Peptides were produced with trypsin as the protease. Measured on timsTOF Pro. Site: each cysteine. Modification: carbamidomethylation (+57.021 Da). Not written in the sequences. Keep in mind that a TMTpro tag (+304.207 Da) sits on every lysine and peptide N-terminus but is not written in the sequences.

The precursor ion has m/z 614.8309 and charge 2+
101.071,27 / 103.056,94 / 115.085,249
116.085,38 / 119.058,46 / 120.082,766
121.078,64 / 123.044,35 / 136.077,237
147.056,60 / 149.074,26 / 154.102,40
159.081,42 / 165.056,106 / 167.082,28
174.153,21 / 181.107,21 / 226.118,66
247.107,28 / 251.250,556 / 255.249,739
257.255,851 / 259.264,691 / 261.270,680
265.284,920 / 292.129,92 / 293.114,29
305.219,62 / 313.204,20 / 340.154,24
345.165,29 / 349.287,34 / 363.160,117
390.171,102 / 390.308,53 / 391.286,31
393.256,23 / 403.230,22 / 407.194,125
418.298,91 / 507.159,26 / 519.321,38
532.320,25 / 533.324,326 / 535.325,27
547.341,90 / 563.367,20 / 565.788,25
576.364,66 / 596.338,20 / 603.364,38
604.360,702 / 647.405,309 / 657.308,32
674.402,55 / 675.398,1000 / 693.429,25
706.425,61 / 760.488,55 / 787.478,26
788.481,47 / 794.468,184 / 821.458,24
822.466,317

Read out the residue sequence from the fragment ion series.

Given a precursor m/z of 614.8309 and a charge of 2+, the neutral mass equals 1227.647 Da.

b-ion ladder, read starting at the N-terminus, from a single proton (1.007):
b1 418.298: +417.291 = L/I with the terminal +304.21
b2 533.324: +115.026 = D
b3 604.360: +71.036 = A
b4 675.398: +71.038 = A
b5 822.466: +147.068 = F
Gap from the last b ion to MH+ - H2O: 388.18 = a stretch that the mass alone does not identify

Reading, N- to C-terminus: LDAAF[388.18] (unresolved stretches are given as masses). L is written for L/I.

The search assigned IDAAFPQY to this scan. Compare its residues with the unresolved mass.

388.18 = PQY (calculated 388.175)
The whole peptide comes to 1227.646 Da, against 1227.647 measured.

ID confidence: 95%
Peak identities: {"101.071": "imm(Q)", "120.082": "imm(F)", "136.077": "imm(Y)", "292.129": "y2-18", "293.114": "y2-17", "407.194": "y3", "418.298": "b1", "533.324": "b2", "576.364": "a3", "604.360": "b3", "647.405": "a4", "675.398": "b4", "794.468": "a5", "822.466": "b5"}